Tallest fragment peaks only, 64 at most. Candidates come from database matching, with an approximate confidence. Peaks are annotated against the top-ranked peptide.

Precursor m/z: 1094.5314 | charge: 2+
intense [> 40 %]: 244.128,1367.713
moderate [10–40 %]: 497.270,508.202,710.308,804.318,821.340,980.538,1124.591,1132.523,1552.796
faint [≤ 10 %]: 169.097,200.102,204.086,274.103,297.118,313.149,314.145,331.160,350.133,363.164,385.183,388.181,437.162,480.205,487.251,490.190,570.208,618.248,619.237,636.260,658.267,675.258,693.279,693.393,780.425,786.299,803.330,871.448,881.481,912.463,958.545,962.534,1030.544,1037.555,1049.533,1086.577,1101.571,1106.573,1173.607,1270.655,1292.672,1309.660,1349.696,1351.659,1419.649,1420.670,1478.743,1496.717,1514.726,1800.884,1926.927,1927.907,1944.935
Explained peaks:
| m/z | ion |
|---|---|
| 244.13 | y3 +PAG |
| 331.16 | y4 +S |
| 388.18 | y5 +G |
| 487.25 | y6 +V |
| 871.45 | y10 |
| 1086.58 | y12 +SK |
| 1173.61 | y13 +S |
| 1270.66 | y14 +P |
| 1367.71 | y15 +P |
| 1552.80 | y17 +GQ |
| 274.10 | b3 +SGE |
| 437.16 | b4 +Y |
| 508.20 | b5 +A |
| 636.26 | b6 +Q |
| 693.28 | b7 +G |
| 821.34 | b8 +Q |
| 1800.88 | b18 |
| 1944.94 | b20 +GS |
| 313.15 | y4-H2O |
| 1349.70 | y15-H2O |
| 1478.74 | y16-NH3 |
| 490.19 | b5-H2O |
| 618.25 | b6-H2O |
| 619.24 | b6-NH3 |
| 803.33 | b8-H2O |
| 804.32 | b8-NH3 |
| 1926.93 | b20-H2O |
| 1927.91 | b20-NH3 |
| 480.21 | a5 |
| 169.10 | int. PA |
| 200.10 | int. AQ |
| 314.15 | int. QGQ |
| 350.13 | int. GEY |
| 363.16 | int. YAQ |
| 385.18 | int. AQGQ |
| 497.27 | int. PPSSK |
Candidates, best first: {"SGEYAQGQPPSSKPVSTVGSPAG": 0.99}
Chemical formula: C93H146N26O35 | Theoretical neutral mass: 2187.0444 Da | Bonds covered: 14 of 22 | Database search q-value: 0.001 | Protein: MARVEL domain-containing protein (100117721, A0A7M7LJ34) | Protein positions: 156-178 | Termini: one end was not made by the enzyme | Residues whose order the peaks leave open: S1-E3, S12-K13, P14-T17, P21-G23

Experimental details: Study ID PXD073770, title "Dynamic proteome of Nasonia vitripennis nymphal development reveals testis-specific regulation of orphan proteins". Organism(s): Nasonia vitripennis. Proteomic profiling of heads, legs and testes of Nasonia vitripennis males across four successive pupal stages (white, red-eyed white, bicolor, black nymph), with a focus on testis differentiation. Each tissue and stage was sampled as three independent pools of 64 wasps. Proteins were subjected to digestion with trypsin. Mass spectrometer: Q Exactive HF.